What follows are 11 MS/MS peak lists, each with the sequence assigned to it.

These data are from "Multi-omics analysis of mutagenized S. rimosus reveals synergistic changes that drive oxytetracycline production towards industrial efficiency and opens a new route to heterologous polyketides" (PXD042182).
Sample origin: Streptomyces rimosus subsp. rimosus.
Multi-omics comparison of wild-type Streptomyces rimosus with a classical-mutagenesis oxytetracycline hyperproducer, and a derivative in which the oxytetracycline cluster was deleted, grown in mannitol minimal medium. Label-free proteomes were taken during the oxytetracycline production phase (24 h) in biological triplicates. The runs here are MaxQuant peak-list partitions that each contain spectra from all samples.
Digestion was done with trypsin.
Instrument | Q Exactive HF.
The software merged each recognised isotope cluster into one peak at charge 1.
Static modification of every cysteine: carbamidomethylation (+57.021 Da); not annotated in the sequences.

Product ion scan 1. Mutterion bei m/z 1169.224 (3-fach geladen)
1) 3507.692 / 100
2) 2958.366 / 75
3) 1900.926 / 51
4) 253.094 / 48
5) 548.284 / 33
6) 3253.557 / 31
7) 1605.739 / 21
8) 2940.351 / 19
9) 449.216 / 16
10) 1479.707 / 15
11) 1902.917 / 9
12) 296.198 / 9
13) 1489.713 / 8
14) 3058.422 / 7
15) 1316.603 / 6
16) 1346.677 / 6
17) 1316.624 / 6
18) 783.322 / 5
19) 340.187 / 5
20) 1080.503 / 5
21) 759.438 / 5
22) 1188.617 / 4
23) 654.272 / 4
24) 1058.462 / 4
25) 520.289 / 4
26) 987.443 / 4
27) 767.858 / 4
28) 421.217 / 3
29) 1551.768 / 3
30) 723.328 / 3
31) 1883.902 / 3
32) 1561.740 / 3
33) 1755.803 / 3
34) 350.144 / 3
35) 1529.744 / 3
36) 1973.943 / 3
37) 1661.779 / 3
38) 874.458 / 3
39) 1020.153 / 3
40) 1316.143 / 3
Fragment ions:
mz,ion
759.438,y7
874.458,y8 +D
1188.617,y11 +KAD
1489.713,y14 +ADD
1661.779,y16 +TA
1900.926,y19 +PAA
1316.143,y27(2+)
2958.366,y30 +PDD
1479.707,y30(2+)
3253.557,y33 +PVV
253.094,b2 +DH
350.144,b3 +P
449.216,b4 +V
548.284,b5 +V
767.858,b15(2+)
1605.739,b16 +A
1316.603,b27(2+)
1883.902,y19-NH3
2940.351,y30-H2O
723.328,b14-H2O(2+)
1755.803,b18-H2O
421.217,a4
520.289,a5
296.198,int PVV
Best match: DHPVVPDDASSLTEAAPAATAADDKADDKAANLDK
Assignment confidence: 90%
Protein's organism: Streptomyces rimosus; Neutral mass: 3504.650 Da

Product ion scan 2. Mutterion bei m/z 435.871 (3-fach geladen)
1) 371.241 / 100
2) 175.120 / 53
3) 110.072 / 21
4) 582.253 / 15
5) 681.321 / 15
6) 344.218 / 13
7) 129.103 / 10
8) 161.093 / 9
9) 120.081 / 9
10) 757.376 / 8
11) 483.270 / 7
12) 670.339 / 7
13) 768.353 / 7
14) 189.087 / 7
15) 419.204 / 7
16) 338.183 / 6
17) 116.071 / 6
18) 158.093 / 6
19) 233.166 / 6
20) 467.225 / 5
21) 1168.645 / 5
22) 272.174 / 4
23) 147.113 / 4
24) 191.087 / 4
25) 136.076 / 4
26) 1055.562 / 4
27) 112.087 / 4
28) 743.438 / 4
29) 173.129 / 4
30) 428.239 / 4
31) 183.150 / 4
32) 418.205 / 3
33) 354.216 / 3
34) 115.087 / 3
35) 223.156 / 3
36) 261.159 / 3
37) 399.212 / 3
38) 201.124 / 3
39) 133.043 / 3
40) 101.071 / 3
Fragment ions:
mz,ion
175.120,y1 +R
272.174,y2 +P
483.270,y4 +PN
158.093,y1-NH3
110.072,imm. H
112.087,imm. R-NH3
Best match: HPMGEGVDPNPR
Assignment confidence: 90%
Protein's organism: Streptomyces rimosus; Neutral mass: 1304.591 Da

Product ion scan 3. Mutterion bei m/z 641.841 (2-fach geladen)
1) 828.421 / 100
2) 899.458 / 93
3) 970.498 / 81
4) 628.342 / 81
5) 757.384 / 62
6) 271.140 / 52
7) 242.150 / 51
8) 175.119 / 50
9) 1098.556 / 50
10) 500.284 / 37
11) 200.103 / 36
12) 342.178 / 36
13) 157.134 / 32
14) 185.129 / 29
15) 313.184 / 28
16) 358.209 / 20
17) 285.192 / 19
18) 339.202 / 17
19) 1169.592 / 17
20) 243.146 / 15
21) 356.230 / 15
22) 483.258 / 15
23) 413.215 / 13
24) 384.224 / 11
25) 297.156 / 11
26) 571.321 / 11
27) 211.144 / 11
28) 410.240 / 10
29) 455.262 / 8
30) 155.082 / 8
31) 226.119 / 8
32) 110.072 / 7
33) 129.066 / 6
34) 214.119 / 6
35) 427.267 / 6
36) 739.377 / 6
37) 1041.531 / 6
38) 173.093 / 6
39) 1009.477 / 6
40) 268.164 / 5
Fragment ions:
mz,ion
175.119,y1 +R
500.284,y4 +PLD
571.321,y5 +A
628.342,y6 +G
757.384,y7 +E
828.421,y8 +A
899.458,y9 +A
970.498,y10 +A
1041.531,y11 +A
1098.556,y12 +G
1169.592,y13 +A
185.129,b2 +IA
242.150,b3 +G
313.184,b4 +A
384.224,b5 +A
455.262,b6 +A
483.258,y4-NH3
739.377,y7-H2O
157.134,a2
285.192,a4
356.230,a5
427.267,a6
129.066,int AG
200.103,int AGA
211.144,int PL
214.119,int AAA
226.119,int GAP
271.140,int AGAA
339.202,int GAPL
Best match: IAGAAAAEGAPLDR
Assignment confidence: 99%
Protein's organism: Streptomyces rimosus; Neutral mass: 1281.667 Da

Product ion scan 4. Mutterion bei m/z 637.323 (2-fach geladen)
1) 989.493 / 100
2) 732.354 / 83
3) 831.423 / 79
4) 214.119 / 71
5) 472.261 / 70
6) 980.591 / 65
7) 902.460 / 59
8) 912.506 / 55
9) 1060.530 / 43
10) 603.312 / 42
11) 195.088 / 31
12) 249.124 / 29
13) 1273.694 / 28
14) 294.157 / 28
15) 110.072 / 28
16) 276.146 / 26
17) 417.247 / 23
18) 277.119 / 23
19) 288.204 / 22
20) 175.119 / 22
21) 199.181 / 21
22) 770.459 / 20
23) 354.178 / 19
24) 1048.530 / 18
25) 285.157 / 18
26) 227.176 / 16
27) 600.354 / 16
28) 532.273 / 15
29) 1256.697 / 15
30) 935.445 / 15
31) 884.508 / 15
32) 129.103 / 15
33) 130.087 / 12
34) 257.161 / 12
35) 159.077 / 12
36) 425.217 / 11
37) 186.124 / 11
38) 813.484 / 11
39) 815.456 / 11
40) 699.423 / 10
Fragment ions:
mz,ion
175.119,y1 +R
989.493,y8
1060.530,y9 +A
214.119,b2 +VN
285.157,b3 +A
186.124,a2
257.161,a3
Best match: VNADRTGQAWR
Assignment confidence: 85%
Protein's organism: Streptomyces rimosus; Neutral mass: 1272.631 Da

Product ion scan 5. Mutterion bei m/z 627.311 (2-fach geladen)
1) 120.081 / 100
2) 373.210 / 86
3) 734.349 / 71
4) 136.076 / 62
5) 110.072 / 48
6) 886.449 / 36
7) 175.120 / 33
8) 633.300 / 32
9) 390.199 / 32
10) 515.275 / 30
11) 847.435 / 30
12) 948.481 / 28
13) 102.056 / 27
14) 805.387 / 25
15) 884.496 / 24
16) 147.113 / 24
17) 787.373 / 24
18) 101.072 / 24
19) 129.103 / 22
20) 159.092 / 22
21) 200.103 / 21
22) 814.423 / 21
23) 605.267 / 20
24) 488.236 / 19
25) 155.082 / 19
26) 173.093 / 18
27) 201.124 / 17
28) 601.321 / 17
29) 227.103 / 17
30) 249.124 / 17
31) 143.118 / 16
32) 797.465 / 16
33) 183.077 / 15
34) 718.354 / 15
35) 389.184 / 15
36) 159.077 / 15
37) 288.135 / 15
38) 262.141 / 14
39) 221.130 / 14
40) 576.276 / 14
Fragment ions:
mz,ion
147.113,y1 +K
262.141,y2 +D
390.199,y4 +GA
576.276,y5 +W
633.300,y6 +G
734.349,y7 +T
847.435,y8 +I
948.481,y9 +T
159.077,b2 +GT
129.103,y1-H2O
288.135,b3-H2O
389.184,b4-H2O
373.210,int TITG
120.081,imm. F
159.092,imm. W
Best match: GTFTITGWGADK
Assignment confidence: 99%
Protein's organism: Streptomyces rimosus; Neutral mass: 1252.607 Da

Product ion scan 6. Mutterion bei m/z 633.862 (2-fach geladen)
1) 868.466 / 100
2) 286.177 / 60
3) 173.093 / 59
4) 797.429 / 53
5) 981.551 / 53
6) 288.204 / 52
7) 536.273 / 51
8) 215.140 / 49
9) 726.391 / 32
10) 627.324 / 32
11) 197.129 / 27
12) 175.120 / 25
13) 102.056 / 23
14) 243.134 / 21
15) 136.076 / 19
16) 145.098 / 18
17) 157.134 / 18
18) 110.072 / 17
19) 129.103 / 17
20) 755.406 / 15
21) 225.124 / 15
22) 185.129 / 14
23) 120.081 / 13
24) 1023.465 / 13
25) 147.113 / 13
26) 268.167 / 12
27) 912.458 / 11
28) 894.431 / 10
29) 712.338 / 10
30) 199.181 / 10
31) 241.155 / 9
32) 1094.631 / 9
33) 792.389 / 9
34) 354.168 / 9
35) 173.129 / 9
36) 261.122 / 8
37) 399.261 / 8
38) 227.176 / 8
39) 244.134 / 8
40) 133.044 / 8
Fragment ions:
mz,ion
175.120,y1 +R
288.204,y2 +L
627.324,y5 +SHD
726.391,y6 +V
797.429,y7 +A
868.466,y8 +A
981.551,y9 +L
1094.631,y10 +L
173.093,b2 +TA
286.177,b3 +L
399.261,b4 +L
268.167,b3-H2O
145.098,a2
157.134,int AL-CO
185.129,int AL
199.181,int LL-CO
227.176,int LL
110.072,imm. H
Best match: TALLAAVSHDLR
Assignment confidence: 99%
Protein's organism: Streptomyces rimosus; Neutral mass: 1265.709 Da

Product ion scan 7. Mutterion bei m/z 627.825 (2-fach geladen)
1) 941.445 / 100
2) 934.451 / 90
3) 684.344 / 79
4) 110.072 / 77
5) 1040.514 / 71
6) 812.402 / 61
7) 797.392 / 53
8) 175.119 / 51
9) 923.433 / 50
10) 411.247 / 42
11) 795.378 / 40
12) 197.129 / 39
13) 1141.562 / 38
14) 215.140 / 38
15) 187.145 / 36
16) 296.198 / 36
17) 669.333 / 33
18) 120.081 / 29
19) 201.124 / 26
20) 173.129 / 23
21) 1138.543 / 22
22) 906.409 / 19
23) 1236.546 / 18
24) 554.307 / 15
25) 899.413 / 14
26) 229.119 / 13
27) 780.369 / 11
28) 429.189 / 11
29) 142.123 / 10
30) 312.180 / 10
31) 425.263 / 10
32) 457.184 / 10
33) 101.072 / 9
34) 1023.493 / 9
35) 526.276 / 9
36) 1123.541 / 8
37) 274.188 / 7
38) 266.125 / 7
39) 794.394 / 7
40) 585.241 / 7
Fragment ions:
mz,ion
175.119,y1 +R
274.188,y2 +V
411.247,y3 +H
526.276,y4 +D
684.344,y6 +GT
812.402,y7 +Q
941.445,y8 +E
1040.514,y9 +V
1141.562,y10 +T
215.140,b2 +IT
794.394,y7-H2O
795.378,y7-NH3
923.433,y8-H2O
1023.493,y9-NH3
197.129,b2-H2O
296.198,b3-H2O
187.145,a2
173.129,int TV-CO
201.124,int TV
229.119,int VE
101.072,imm. Q
110.072,imm. H
Best match: ITVEQGTDHVR
Assignment confidence: 99%
Protein's organism: Streptomyces rimosus; Neutral mass: 1253.635 Da

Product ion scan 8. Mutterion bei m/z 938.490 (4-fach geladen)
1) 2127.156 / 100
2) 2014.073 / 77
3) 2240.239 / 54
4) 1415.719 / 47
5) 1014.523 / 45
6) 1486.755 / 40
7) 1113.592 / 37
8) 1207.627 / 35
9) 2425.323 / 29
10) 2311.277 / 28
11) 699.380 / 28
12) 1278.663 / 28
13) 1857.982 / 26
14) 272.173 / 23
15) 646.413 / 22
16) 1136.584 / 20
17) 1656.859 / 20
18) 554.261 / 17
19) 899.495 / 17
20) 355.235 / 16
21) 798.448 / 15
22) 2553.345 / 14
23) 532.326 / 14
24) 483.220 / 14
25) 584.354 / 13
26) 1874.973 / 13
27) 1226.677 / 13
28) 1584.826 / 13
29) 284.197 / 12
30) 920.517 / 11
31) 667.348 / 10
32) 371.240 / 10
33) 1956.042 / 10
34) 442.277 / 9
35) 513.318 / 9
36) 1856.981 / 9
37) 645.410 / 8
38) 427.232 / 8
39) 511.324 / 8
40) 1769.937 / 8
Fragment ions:
mz,ion
272.173,y2 +PR
371.240,y3 +V
442.277,y4 +A
513.318,y5 +A
584.354,y6 +A
699.380,y7 +D
798.448,y8 +V
899.495,y9 +T
1014.523,y10 +D
1113.592,y11 +V
1226.677,y12 +L
284.197,b3 +VLA
355.235,b4 +A
511.324,b6 +VG
Best match: VLAAVGVESTAAAVAEHYGSGLLDGWLVDTVDAAAVPR
Assignment confidence: 90%
Protein's organism: Streptomyces rimosus; Neutral mass: 3749.931 Da

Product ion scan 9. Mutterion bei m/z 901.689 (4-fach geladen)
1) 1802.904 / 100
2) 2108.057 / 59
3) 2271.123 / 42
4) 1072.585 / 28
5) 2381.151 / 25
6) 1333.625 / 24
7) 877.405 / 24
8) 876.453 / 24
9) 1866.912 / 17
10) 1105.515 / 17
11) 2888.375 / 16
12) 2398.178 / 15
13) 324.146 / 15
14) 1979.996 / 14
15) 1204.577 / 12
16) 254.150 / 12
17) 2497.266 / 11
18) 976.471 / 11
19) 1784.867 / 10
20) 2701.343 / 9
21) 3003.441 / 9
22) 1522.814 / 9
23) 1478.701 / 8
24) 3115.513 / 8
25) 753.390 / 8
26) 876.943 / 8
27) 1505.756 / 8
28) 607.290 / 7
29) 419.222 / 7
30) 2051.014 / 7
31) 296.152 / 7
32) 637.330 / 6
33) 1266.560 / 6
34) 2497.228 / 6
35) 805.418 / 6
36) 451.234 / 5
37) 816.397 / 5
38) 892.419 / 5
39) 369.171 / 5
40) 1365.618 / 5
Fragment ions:
mz,ion
419.222,y4
607.290,y6 +GM
805.418,y8 +VV
876.453,y9 +A
1072.585,y11 +PV
1522.814,y15
1866.912,y19
1979.996,y20 +L
2051.014,y21 +A
2108.057,y22 +G
2271.123,y23 +Y
2888.375,y29
3003.441,y30 +D
1333.625,b13
1105.515,b22(2+)
1266.560,b25(2+) +GQH
753.390,y15-NH3(2+)
2381.151,y24-H2O
254.150,b3-H2O
1478.701,b14-H2O
Best match: VTASELDGEGFVQYGALDGGDKGQHPVAVVGMNSAK
Assignment confidence: 90%
Protein's organism: Streptomyces rimosus; Neutral mass: 3602.727 Da

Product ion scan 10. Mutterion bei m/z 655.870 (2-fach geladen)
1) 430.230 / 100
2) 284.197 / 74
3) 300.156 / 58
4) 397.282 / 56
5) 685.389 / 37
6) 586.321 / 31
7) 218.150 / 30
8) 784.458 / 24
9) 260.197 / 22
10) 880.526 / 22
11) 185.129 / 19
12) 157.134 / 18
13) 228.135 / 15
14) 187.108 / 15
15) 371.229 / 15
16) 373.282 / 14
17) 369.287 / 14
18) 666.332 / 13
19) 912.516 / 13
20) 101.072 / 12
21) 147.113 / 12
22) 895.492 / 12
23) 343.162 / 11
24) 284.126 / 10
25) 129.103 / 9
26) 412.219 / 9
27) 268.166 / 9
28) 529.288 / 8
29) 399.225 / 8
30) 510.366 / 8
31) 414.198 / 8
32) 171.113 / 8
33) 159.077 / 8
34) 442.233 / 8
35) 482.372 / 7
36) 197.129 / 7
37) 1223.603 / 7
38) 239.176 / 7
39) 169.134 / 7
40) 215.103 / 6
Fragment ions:
mz,ion
147.113,y1 +K
218.150,y2 +A
430.230,y4 +PD
586.321,y6 +GV
685.389,y7 +V
784.458,y8 +V
912.516,y9 +Q
185.129,b2 +IA
300.156,b3 +D
399.225,b4 +V
129.103,y1-H2O
412.219,y4-H2O
895.492,y9-NH3
157.134,a2
371.229,a4
169.134,int VP-CO
187.108,int DV-CO
197.129,int VP
215.103,int DV
228.135,int VQ
284.126,int PDA
343.162,int DVQ
414.198,int ADVQ
442.233,int DVQV
101.072,imm. Q
Best match: IADVQVVGVPDAK
Assignment confidence: 99%
Protein's organism: Streptomyces rimosus; Neutral mass: 1309.725 Da

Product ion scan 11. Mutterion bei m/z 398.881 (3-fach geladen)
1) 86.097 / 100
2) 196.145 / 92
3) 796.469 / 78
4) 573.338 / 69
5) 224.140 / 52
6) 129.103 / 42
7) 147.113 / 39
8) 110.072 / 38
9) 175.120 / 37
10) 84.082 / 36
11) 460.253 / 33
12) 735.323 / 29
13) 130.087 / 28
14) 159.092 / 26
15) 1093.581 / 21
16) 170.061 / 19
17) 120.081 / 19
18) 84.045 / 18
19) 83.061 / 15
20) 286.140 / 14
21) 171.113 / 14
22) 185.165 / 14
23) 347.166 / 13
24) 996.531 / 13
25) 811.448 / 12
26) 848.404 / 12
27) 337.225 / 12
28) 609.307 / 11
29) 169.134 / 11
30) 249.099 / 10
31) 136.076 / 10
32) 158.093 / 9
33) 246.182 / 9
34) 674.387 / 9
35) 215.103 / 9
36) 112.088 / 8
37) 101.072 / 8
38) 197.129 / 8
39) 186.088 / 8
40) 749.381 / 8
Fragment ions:
mz,ion
147.113,y1 +K
246.182,y2 +V
674.387,y5 +WEI
811.448,y6 +H
996.531,y8 +GQ
1093.581,y9 +P
129.103,y1-H2O
130.087,y1-NH3
171.113,a2
735.323,int PGQHWE
84.045,imm. E-H2O
84.082,imm. K-NH3
86.097,imm. L/I
101.072,imm. Q
110.072,imm. H
159.092,imm. W
Best match: TPGQHWEIVK
Assignment confidence: 99%
Protein's organism: Streptomyces rimosus; Neutral mass: 1193.621 Da